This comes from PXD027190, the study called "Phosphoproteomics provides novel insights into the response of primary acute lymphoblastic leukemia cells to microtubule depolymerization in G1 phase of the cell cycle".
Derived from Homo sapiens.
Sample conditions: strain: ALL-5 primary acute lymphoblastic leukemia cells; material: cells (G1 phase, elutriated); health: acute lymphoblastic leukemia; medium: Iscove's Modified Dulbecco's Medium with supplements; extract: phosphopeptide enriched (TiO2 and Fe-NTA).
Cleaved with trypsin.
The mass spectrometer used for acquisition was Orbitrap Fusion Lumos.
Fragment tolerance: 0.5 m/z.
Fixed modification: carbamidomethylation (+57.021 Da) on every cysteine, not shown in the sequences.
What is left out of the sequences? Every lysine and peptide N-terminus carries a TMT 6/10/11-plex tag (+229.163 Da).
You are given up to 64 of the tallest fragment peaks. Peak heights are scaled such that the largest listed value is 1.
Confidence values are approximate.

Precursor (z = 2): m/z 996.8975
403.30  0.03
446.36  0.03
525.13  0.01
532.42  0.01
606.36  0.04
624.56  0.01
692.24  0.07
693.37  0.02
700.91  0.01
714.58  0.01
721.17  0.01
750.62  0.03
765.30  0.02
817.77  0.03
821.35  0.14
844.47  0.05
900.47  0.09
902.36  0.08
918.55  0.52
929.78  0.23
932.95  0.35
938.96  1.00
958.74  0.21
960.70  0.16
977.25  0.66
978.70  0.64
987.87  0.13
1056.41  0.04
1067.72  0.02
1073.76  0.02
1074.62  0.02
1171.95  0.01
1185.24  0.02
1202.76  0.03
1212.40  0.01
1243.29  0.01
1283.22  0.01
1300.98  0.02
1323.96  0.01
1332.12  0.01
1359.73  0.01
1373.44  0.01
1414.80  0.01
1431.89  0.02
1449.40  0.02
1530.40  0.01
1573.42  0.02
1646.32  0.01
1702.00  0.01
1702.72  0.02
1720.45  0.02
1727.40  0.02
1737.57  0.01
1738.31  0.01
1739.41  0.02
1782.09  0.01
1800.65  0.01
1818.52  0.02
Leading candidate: SECSGASS[+79.9663]PECEVER
Reliability: 65%
Competing matches: SECSGAS[+79.9663]SPECEVER 30%
Same sequence; the site is what is uncertain.
Source protein: SH3 domain-binding protein 5 (SH3BP5, O60239)
Position in protein: 369-383
Species: Homo sapiens
Measured neutral mass: 1991.780 Da
Annotated peaks (first sequence): 403.30 = y(3)+, 446.36 = b(2)+, 606.36 = b(3)+, 692.24 = y(5)+, 750.62 = b(5)+, 821.35 = y(6)+ or b(6)+, 900.47 = y(7)-H2O+, 918.55 = y(7)+, 977.25 = b(8)-H3PO4+, 987.87 = prec-H2O++, 1202.76 = y(11)-H3PO4+, 1449.40 = y(13)-H3PO4+, 1818.52 = b(14)+